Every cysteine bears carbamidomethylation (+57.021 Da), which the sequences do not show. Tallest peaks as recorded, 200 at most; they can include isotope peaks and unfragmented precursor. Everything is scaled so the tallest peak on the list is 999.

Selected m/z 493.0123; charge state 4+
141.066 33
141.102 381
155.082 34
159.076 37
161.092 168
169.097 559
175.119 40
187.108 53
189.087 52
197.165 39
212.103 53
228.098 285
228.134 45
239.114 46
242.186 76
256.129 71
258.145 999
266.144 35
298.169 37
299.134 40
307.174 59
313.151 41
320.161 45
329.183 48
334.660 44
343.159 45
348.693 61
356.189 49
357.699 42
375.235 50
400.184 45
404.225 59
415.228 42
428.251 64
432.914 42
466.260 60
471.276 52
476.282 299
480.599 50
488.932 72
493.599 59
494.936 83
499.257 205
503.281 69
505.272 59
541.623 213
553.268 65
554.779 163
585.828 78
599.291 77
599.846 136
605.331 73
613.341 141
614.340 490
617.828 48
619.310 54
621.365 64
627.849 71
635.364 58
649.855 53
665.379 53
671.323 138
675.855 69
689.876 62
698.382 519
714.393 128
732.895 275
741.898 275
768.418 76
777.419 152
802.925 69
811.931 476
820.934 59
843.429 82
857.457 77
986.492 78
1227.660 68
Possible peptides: {"IKADKADKAAASGPASASAPAA": "highly likely"}
Mods: none; Calculated monoisotopic mass: 1968.0276 Da; Error: -3.8 ppm; Intensity explained: 57%; Cleavages seen: 11 of 21; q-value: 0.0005; Species: Mus musculus; Order not fixed by the main ion series: I1-K2, A3-D4, K5-A9, A10-S12, P14-A15
Identified fragments: int AS-18 (141.066) | int PA-28 (141.102) | int GP (155.082) | int AS (159.076) | y2 (161.092) | int PA (169.097) | b2 (242.186) | int PAS (256.129) | y3 (258.145) | int ASGP (313.151) | y4 (329.183) | b4 (428.251) | b9(2+) (471.276) | b16(3+) (494.936) | b12(2+) (585.828) | b13-18(2+) (605.331) | b13(2+) (614.340) | b15-17(2+) (689.876) | b15(2+) (698.382) | b16-18(2+) (732.895) | b16(2+) (741.898) | b17-18(2+) (768.418) | b17(2+) (777.419) | b18-18(2+) (811.931) | b18(2+) (820.934) | b13 (1227.660)

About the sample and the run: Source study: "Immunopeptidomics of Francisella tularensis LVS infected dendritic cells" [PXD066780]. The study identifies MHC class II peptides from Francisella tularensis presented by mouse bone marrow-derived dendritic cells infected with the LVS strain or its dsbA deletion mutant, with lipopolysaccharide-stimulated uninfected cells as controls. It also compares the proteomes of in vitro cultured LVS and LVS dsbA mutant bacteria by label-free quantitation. No protease digestion was performed before the peptides were measured. Instrument: Q Exactive.